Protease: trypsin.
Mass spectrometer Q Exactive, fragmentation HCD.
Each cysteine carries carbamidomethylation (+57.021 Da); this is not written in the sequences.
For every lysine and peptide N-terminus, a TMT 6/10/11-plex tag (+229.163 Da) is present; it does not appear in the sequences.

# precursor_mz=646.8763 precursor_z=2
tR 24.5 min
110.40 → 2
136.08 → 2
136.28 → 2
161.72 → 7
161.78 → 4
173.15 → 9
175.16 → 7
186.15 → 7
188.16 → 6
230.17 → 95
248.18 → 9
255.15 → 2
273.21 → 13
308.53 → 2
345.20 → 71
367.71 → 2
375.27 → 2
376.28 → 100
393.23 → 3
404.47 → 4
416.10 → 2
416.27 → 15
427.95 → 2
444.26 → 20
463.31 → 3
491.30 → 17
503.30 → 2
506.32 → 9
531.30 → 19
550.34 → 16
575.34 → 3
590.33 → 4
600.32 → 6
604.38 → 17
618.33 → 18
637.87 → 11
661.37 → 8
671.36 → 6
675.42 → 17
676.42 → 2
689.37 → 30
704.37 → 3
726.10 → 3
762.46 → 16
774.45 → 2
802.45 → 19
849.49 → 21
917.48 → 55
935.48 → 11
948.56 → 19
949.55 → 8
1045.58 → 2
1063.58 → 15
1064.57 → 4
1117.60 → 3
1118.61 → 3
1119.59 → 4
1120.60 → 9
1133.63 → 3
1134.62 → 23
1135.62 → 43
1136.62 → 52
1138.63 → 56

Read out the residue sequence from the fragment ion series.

The precursor has m/z 646.8763 and charge 2+, which gives a neutral mass of 1291.738 Da.

Reading from the C-terminal end, the y series starts at water plus a proton (19.018):
y1 376.28: +357.26 = K(+229.16)
y2 491.30: +115.02 = D
y3 604.38: +113.08 = L/I
y4 675.42: +71.04 = A
y5 762.46: +87.04 = S
y6 849.49: +87.03 = S
y7 948.56: +99.07 = V
How far from the last y ion to MH+? 344.19 = D with the terminal +229.16

b series, N-terminal residue first, counted from a proton (1.007):
b1 345.20: +344.19 = D with the terminal +229.16
b2 444.26: +99.06 = V
b3 531.30: +87.04 = S
b4 618.33: +87.03 = S
b5 689.37: +71.04 = A
b6 802.45: +113.08 = L/I
b7 917.48: +115.03 = D
Spacing between the final b ion and MH+ minus water: 357.25 = K(+229.16)

The sequence assigned to this spectrum is DVSSALDK, and its computed mass is 1291.739 Da. Note that the steps do not separate L from I.

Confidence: very high, 99%
Labelled peaks:
cleaved tag 230.17
b(1) 345.20
y(1) 376.28
a(2) 416.27
b(2) 444.26
y(2) 491.30
a(3) 503.30
b(3) 531.30
a(4) 590.33
b(4)-H2O 600.32
y(3) 604.38
b(4) 618.33
precursor-H2O 2+ 637.87
a(5) 661.37
b(5)-H2O 671.36
y(4) 675.42
b(5) 689.37
y(5) 762.46
a(6) 774.45
b(6) 802.45
y(6) 849.49
b(7) 917.48
y(7) 948.56